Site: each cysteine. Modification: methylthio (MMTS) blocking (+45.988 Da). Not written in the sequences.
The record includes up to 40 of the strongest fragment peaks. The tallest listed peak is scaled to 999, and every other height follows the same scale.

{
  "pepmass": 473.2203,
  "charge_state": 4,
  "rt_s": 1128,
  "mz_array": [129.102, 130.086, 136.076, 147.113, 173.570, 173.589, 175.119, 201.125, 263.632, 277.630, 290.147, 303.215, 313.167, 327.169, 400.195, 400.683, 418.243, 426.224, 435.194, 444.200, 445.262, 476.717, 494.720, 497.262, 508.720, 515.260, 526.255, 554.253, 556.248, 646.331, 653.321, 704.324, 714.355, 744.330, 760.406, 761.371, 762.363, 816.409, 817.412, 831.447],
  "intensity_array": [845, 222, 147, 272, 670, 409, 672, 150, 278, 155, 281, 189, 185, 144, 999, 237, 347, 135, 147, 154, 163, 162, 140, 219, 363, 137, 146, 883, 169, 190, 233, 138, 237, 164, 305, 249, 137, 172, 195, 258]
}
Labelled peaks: 175.119 is y1; 290.147 is y2; 418.243 is y3; 646.331 is y5; 554.253 is b4; 277.630 is b4(2+); 653.321 is b5; 400.683 is b6(2+); 444.200 is b7(2+); 508.720 is b8(2+); 515.260 is y4-NH3; 744.330 is y6-NH3; 435.194 is b7-H2O(2+); 526.255 is a4
Matches:
* MREHVM(ox)SEIDNNKDR, probability 99%
Modified residues: oxidation on M6; Elemental formula: C74H124N26O28S2; Error: +0.1 ppm; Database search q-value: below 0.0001; From protein: Nucleobindin-2 (Nucb2, P81117); Residues: 297-311; Neutral mass: 1888.852 Da

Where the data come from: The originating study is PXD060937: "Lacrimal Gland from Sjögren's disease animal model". organism=Mus musculus. The study compares the lacrimal gland proteome of a mouse model of Sjögren's disease and aqueous-deficient dry eye with wild-type control mice. Lacrimal glands from 38-week-old male NOD-derived NOR/LtJ mice and age- and sex-matched BALB/c controls were analysed by label-free quantitative proteomics. Sample details: material: lacrimal gland; strain: BALB/c; health: healthy control; time: 38 weeks of age; extract: urea lysate, S-Trap tryptic digest. Proteins were subjected to digestion with trypsin. Tandem mass spectra were obtained on Orbitrap Fusion ETD by means of HCD fragmentation.